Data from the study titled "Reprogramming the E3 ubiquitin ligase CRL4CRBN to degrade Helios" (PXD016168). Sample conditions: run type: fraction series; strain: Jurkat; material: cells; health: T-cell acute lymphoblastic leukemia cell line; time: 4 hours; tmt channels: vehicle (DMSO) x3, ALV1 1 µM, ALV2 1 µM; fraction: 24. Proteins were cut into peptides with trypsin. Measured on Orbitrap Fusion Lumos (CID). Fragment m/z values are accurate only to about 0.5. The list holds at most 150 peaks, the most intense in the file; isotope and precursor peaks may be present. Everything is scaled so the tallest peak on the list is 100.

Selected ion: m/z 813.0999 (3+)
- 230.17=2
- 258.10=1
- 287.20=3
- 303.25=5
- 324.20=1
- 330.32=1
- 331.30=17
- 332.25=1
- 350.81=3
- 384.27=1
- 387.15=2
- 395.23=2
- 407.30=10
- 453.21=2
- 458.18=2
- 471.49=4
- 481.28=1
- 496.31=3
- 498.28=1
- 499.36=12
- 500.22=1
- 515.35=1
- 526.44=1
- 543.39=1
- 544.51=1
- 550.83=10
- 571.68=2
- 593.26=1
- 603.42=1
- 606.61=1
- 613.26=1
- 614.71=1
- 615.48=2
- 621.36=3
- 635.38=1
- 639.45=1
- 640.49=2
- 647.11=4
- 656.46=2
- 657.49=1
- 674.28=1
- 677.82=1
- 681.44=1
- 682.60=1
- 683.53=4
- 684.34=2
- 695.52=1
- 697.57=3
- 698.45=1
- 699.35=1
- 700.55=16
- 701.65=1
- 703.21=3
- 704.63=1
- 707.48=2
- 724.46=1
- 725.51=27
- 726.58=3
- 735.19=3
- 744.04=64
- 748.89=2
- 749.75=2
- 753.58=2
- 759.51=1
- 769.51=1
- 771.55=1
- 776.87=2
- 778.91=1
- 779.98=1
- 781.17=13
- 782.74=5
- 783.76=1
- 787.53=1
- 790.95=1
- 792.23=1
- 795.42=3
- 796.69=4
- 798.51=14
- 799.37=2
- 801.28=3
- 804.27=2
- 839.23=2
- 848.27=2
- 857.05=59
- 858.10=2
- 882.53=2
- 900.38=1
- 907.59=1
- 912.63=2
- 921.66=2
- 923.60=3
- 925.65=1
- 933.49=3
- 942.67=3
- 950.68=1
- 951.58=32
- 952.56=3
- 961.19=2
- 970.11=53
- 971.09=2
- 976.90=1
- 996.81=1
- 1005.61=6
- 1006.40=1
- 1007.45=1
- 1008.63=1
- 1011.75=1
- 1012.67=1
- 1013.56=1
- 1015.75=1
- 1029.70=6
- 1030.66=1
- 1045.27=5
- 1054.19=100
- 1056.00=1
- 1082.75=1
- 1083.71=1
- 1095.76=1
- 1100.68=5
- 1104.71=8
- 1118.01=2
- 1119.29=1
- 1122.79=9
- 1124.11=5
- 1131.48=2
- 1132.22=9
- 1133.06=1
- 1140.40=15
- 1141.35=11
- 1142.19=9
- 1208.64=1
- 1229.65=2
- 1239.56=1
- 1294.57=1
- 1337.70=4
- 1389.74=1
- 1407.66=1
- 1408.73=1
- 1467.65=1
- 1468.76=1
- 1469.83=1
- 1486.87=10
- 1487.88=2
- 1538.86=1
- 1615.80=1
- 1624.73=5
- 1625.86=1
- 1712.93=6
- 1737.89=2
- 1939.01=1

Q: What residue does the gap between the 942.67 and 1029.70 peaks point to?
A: Between the peaks lies a gap of 87.03, matching serine (S), for which the residue mass is 87.03.

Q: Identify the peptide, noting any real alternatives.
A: [TMT6plex]-TPAPEPEPC[Carbamidomethyl]EASELPAK[TMT6plex]R - 99%

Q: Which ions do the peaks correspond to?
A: 1054.19 is y17²⁺ | 744.04 is y11²⁺ | 857.05 is y13²⁺ | 970.11 is y15²⁺ | 951.58 is b7 | 725.51 is b5 | 331.30 is b1 | 700.55 is y4 | 499.36 is b3 | 550.83 is y8²⁺ | 407.30 is y5²⁺ | 1486.87 is y11 | 1132.22 is b17²⁺ | 1005.61 is y16²⁺ | 1029.70 is y7 | 1712.93 is y13 | 1100.68 is y8 | 1045.27 is y17-H2O²⁺ | 303.25 is a1 | 1624.73 is b13 | 683.53 is y4-NH3 | 796.69 is y5-NH3 | 471.49 is a3 | 647.11 is y15³⁺ | 1337.70 is b10 | 933.49 is b7-H2O | 942.67 is y6 | 952.56 is b7 13C | 350.81 is y4²⁺ | 923.60 is a7 | 726.58 is b5 13C | 961.19 is y15-H2O²⁺ | 1229.65 is y9 | 615.48 is y9²⁺ | 684.34 is y4-NH3 13C | 1487.88 is y11 13C | 701.65 is y4 13C | 1030.66 is y7 13C | 500.22 is b3 13C | 1625.86 is b13 13C

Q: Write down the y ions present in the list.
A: y4, y5, y6, y7, y8, y9, y11, y13, y15, y16 and y17.

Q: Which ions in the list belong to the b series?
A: b1, b3, b5, b7, b10, b13 and b17.

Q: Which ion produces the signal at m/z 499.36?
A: The signal at m/z 499.36 corresponds to b3, namely the first 3 residues (TPA), charge 1+.

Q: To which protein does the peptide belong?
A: Cip1-interacting zinc finger protein (CIZ1, Q9ULV3), residues 244 to 261.